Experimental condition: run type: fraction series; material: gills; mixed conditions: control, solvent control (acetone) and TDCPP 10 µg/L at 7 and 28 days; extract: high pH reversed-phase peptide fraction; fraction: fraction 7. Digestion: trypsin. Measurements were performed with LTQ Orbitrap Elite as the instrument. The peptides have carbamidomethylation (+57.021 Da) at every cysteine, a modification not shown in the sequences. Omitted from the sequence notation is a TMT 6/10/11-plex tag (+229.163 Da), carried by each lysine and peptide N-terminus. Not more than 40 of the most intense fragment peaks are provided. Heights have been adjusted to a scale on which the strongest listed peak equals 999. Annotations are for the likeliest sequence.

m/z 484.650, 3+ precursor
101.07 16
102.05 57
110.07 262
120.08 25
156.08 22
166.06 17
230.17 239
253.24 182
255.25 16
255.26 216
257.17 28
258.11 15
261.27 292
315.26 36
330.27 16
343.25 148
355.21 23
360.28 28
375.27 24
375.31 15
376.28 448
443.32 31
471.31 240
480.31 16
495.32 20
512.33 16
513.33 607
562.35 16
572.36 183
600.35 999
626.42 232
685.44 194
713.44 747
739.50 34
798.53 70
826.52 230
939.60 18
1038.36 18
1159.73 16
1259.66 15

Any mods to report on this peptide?
No modifications to list.

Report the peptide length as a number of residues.
Its length is 8 residues.

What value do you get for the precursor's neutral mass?
The expression (m/z − 1.00728) × 3 evaluates to 1450.928 Da.

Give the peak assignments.
y1 = 376.28, y2 = 513.33, y2^2 = 257.17, y3 = 626.42, y4 = 739.50, b1 = 343.25, b2 = 471.31, b3 = 600.35, b4 = 713.44, b5 = 826.52, b6 = 939.60, y2-H2O = 495.32, a1 = 315.26, a2 = 443.32, a3 = 572.36, a4 = 685.44, a5 = 798.53, int QE = 258.11, immonium Q = 101.07, immonium E = 102.05, immonium H = 110.07, whole tag = 230.17

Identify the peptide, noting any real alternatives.
LQELIIHK [almost certain]

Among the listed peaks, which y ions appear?
y1, y2, y3 and y4.